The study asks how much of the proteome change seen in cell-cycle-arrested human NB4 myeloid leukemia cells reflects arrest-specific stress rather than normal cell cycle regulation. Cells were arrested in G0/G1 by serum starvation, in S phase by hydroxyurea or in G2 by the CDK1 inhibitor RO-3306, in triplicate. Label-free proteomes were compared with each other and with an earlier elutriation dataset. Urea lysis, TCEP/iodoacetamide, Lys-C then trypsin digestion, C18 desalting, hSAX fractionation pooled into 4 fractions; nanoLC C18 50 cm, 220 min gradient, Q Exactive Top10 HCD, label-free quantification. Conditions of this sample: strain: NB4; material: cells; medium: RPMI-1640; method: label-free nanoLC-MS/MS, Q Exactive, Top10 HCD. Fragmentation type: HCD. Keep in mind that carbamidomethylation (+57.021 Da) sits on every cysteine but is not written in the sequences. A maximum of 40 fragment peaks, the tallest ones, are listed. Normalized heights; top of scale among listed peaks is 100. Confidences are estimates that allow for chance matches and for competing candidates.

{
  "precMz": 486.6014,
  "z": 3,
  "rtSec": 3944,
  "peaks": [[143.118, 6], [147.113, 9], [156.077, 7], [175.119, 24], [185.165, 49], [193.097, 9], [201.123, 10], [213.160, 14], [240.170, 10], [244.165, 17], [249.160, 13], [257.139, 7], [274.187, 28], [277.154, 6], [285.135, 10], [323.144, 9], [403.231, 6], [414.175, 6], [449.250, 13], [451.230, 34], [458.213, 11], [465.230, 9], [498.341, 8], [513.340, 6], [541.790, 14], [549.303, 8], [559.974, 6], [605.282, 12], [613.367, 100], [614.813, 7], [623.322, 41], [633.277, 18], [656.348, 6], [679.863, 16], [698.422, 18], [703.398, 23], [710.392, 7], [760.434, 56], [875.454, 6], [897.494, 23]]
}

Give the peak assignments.
175.119 [y(1)], 185.165 [a(2)], 213.160 [b(2)], 249.160 [int(LY-CO)], 257.139 [int(HF-CO)], 274.187 [y(2)], 277.154 [int(LY)], 285.135 [int(HF)], 323.144 [int(GQH)], 403.231 [y(3)], 449.250 [y(7) 2+], 541.790 [y(9) 2+], 613.367 [y(5)], 614.813 [y(10)-NH3 2+], 623.322 [y(10) 2+], 679.863 [y(11) 2+], 760.434 [y(6)], 897.494 [y(7)]

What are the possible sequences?
1. VLYGQHFPIEVR (0.99)

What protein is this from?
Signal transducer and activator of transcription 5A (STAT5A, P42229), residues 20 to 31.

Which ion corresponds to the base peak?
At m/z 613.367: y(5), corresponding to the last 5 residues (PIEVR), charge 1+.